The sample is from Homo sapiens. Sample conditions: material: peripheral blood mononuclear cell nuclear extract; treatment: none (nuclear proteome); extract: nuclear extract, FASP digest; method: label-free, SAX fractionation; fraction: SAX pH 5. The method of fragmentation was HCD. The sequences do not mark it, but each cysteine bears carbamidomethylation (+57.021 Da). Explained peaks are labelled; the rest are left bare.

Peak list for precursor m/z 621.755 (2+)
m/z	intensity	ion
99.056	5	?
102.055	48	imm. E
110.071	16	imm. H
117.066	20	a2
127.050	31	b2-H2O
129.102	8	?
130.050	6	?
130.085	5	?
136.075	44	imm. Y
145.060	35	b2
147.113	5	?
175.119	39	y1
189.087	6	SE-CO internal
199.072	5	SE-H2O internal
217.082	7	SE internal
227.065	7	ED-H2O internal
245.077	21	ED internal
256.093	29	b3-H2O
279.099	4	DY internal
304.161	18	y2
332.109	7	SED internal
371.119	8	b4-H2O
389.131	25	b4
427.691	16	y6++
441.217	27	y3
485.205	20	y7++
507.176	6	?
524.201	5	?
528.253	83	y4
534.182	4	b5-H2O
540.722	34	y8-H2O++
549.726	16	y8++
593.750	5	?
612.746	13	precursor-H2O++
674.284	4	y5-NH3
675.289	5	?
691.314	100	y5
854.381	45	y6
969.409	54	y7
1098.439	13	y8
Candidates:
1) GSEDYYSHER (0.99)
Formula: C52H71N15O21
Monoisotopic mass: 1241.4949 Da
Backbone bonds with an ion: 8 of 9
Observed mass: 1241.495 Da
Order not fixed by the main ion series: G1-S2